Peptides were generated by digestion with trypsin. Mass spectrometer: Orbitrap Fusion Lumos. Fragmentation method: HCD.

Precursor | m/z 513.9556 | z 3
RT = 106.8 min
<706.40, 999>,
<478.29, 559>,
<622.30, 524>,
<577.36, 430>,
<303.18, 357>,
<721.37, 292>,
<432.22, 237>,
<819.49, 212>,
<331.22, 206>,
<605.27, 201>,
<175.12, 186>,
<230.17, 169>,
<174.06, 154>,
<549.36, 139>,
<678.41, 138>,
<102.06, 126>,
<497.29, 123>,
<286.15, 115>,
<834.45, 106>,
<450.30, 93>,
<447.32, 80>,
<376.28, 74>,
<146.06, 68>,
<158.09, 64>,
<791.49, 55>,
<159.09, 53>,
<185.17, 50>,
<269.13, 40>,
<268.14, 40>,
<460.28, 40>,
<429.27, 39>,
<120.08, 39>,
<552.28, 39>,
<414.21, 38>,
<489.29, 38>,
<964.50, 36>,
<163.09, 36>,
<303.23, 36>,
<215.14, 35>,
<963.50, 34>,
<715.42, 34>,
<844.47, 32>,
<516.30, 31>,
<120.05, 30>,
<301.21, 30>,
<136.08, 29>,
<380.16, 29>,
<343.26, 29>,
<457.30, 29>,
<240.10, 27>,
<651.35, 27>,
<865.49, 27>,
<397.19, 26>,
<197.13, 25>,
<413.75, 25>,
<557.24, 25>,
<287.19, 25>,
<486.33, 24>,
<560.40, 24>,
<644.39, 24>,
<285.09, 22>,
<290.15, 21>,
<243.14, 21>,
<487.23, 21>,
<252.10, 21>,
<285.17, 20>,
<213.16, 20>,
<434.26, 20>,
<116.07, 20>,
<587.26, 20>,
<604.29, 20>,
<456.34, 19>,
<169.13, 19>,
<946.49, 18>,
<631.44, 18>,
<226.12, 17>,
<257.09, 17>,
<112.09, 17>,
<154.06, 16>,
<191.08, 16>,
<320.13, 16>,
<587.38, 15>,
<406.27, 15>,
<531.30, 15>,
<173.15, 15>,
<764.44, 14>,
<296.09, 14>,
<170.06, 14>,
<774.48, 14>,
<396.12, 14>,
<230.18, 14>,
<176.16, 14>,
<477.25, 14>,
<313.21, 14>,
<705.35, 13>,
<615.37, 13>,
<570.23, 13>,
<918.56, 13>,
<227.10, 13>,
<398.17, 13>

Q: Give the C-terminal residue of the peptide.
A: Arginine, written R.

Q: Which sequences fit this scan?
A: [TMT6plex]-TFVELVW[Trp->Kynurenin]EQR
Assignment confidence: high, 90%
Also possible: none found

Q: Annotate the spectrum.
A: imm(E) at 102.06, imm(R-NH3) at 112.09, imm(F) at 120.08, y(1)-NH3 at 158.09, imm(W) at 159.09, y(1) at 175.12, int LV-CO at 185.17, int LV at 213.16, int EL-CO at 215.14, tag ion at 230.17, int EL at 243.14, y(2)-H2O at 285.17, y(2)-NH3 at 286.15, int VW[Trp->Kynurenin] at 290.15, y(2) at 303.18, a(1) at 303.23, int W[Trp->Kynurenin]E at 320.13, b(1) at 331.22, y(3)-H2O at 414.21, y(3) at 432.22, a(2) at 450.30, b(2)-H2O at 460.28, b(2) at 478.29, a(3) at 549.36, b(3) at 577.36, y(4)-H2O at 604.29, y(4)-NH3 at 605.27, y(4) at 622.30, a(4) at 678.41, b(4) at 706.40, y(5) at 721.37, a(5) at 791.49, b(5) at 819.49, y(6) at 834.45, b(6) at 918.56, y(7) at 963.50, y(7) M+1 at 964.50

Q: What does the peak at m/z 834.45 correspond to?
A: m/z 834.45 is due to y(6), that is, the last 6 residues (LVWEQR), charge 1+.

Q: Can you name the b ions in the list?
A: b1, b2, b3, b4, b5 and b6.